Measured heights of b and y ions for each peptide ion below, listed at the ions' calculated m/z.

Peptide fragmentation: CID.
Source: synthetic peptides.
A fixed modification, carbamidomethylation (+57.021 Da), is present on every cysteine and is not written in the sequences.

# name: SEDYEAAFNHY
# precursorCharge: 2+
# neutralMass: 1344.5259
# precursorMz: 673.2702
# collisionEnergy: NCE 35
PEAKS
217.082,15% <b2>
319.140,9% <y2>
332.109,35% <b3>
433.183,31% <y3>
495.172,16% <b4>
565.233,5% <y9 2+>
580.251,100% <y4>
582.733,21% <b10 2+>
624.215,36% <b5>
629.754,3% <y10 2+>
651.289,88% <y5>
695.252,24% <b6>
722.326,96% <y6>
766.289,40% <b7>
851.368,63% <y7>
913.357,18% <b8>
1014.432,25% <y8>
1027.400,3% <b9>
1129.458,51% <y9>
1164.459,5% <b10>
//

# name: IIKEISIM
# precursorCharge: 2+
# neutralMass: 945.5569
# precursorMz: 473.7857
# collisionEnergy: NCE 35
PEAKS
150.058,29% <y1>
227.175,35% <b2>
242.660,4% <b4 2+>
263.142,20% <y2>
342.718,10% <b6 2+>
350.174,24% <y3>
355.270,4% <b3>
360.702,20% <y6 2+>
399.260,12% <b7 2+>
417.244,18% <y7 2+>
463.258,6% <y4>
484.313,4% <b4>
592.301,4% <y5>
597.397,33% <b5>
684.429,22% <b6>
720.396,100% <y6>
797.513,55% <b7>
833.480,8% <y7>
//

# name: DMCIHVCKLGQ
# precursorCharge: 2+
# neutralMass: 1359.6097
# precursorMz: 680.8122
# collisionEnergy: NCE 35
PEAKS
204.098,4% <y2>
247.075,5% <b2>
317.182,7% <y3>
329.128,1% <b5 2+>
352.692,1% <y6 2+>
407.105,34% <b3>
421.221,10% <y7 2+>
445.277,16% <y4>
477.763,4% <y8 2+>
520.189,9% <b4>
522.725,5% <b8 2+>
557.778,44% <y9 2+>
579.267,42% <b9 2+>
605.308,58% <y5>
607.778,46% <b10 2+>
623.299,100% <y10 2+>
657.248,37% <b5>
704.376,39% <y6>
756.317,46% <b6>
841.435,73% <y7>
916.347,22% <b7>
954.519,19% <y8>
1044.442,18% <b8>
1114.550,6% <y9>
1157.526,12% <b9>
1214.548,36% <b10>
//

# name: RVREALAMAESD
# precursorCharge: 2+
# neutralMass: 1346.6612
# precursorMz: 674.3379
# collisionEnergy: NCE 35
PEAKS
221.077,3% <y2>
256.177,2% <b2>
363.224,4% <b6 2+>
398.743,10% <b7 2+>
412.278,15% <b3>
421.157,2% <y4>
464.263,24% <b8 2+>
499.782,25% <b9 2+>
541.320,28% <b4>
552.197,7% <y5>
564.303,100% <b10 2+>
596.287,2% <y11 2+>
607.819,26% <b11 2+>
612.358,17% <b5>
623.234,5% <y6>
725.442,3% <b6>
736.318,2% <y7>
796.479,2% <b7>
807.355,3% <y8>
927.519,1% <b8>
998.556,4% <b9>
1092.499,1% <y10>
1127.599,2% <b10>
1191.567,2% <y11>
//

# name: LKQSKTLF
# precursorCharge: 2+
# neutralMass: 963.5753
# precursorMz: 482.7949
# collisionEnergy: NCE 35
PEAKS
166.086,30% <y1>
229.142,3% <b4 2+>
242.186,44% <b2>
279.170,9% <y2>
298.176,2% <y5 2+>
362.205,5% <y6 2+>
370.245,21% <b3>
380.218,3% <y3>
400.255,99% <b7 2+>
426.253,36% <y7 2+>
457.277,11% <b4>
508.313,10% <y4>
585.372,16% <b5>
595.345,30% <y5>
686.420,10% <b6>
723.404,100% <y6>
799.504,34% <b7>
851.499,2% <y7>
//

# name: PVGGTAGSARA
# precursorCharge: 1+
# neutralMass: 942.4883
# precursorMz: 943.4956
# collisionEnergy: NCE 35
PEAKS
317.193,4% <y3>
404.225,1% <y4>
412.219,3% <b5>
461.247,5% <y5>
483.256,5% <b6>
532.284,9% <y6>
540.278,5% <b7>
627.310,2% <b8>
633.331,2% <y7>
690.353,9% <y8>
698.347,6% <b9>
747.374,12% <y9>
846.443,7% <y10>
854.448,100% <b10>
//

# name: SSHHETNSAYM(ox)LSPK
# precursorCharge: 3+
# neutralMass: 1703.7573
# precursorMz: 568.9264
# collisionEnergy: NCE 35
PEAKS
244.166,10% <y2>
289.620,2% <b5 2+>
331.198,21% <y3>
340.143,6% <b6 2+>
377.694,24% <y6 2+>
397.165,19% <b7 2+>
413.212,6% <y7 2+>
440.681,37% <b8 2+>
444.282,18% <y4>
449.189,7% <b4>
456.728,6% <y8 2+>
476.199,66% <b9 2+>
513.750,4% <y9 2+>
557.731,97% <b10 2+>
564.274,1% <y10 2+>
578.232,4% <b5>
591.317,27% <y5>
631.249,24% <b11 2+>
679.279,14% <b6>
687.791,25% <b12 2+>
697.324,4% <y12 2+>
731.307,20% <b13 2+>
754.380,100% <y6>
765.854,7% <y13 2+>
779.833,2% <b14 2+>
793.322,7% <b7>
825.417,23% <y7>
880.354,3% <b8>
912.450,14% <y8>
951.391,9% <b9>
1026.492,4% <y9>
//

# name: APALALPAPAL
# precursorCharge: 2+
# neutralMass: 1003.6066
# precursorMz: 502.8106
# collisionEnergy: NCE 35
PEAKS
169.097,7% <b2>
203.139,2% <y2>
240.134,2% <b3>
300.192,86% <y3>
353.218,11% <b4>
371.229,8% <y4>
424.255,64% <b5>
468.282,56% <y5>
537.340,61% <b6>
581.366,63% <y6>
634.392,4% <b7>
652.403,5% <y7>
705.429,100% <b8>
802.482,1% <b9>
873.519,43% <b10>
//

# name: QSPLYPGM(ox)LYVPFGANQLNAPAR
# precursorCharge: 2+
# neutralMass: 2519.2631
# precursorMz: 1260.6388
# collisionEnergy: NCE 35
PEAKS
414.246,5% <y4>
426.235,2% <b4>
528.289,6% <y5>
579.804,4% <y11 2+>
589.298,12% <b5>
641.373,6% <y6>
677.865,28% <y13 2+>
769.432,6% <y7>
883.474,11% <y8>
890.408,3% <b8>
954.512,6% <y9>
966.493,35% <y18 2+>
1003.492,4% <b9>
1011.533,21% <y10>
1048.025,40% <y19 2+>
1153.094,100% <y21 2+>
1158.601,6% <y11>
1166.555,10% <b10>
1196.609,7% <y22 2+>
1255.654,16% <y12>
1265.623,2% <b11>
1354.723,43% <y13>
1509.745,3% <b13>
1517.786,24% <y14>
1630.870,12% <y15>
1637.803,2% <b15>
1777.905,2% <y16>
1834.927,2% <y17>
1931.980,67% <y18>
//

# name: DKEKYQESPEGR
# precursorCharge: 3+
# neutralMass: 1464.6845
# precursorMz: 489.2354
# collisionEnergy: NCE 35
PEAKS
229.622,4% <y4 2+>
232.140,10% <y2>
244.129,2% <b2>
458.236,24% <y4>
483.220,100% <y8 2+>
501.267,2% <b4>
504.735,4% <b8 2+>
545.268,10% <y5>
547.267,6% <y9 2+>
611.789,43% <y10 2+>
617.783,8% <b10 2+>
674.310,6% <y6>
675.836,8% <y11 2+>
//

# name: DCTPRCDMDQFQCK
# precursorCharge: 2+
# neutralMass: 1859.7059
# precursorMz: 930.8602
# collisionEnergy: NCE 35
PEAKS
307.143,6% <y2>
435.202,2% <y3>
582.270,6% <y4>
630.266,2% <b5>
640.229,1% <b10 2+>
694.281,3% <y10 2+>
710.329,26% <y5>
713.763,2% <b11 2+>
742.808,12% <y11 2+>
777.792,2% <b12 2+>
790.297,5% <b6>
793.331,5% <y12 2+>
825.356,4% <y6>
857.807,3% <b13 2+>
873.347,100% <y13 2+>
905.324,18% <b7>
956.396,15% <y7>
1036.365,12% <b8>
1071.423,1% <y8>
1151.391,46% <b9>
1231.454,2% <y9>
1279.450,11% <b10>
1426.518,11% <b11>
1484.608,2% <y11>
1554.577,14% <b12>
1714.608,1% <b13>
//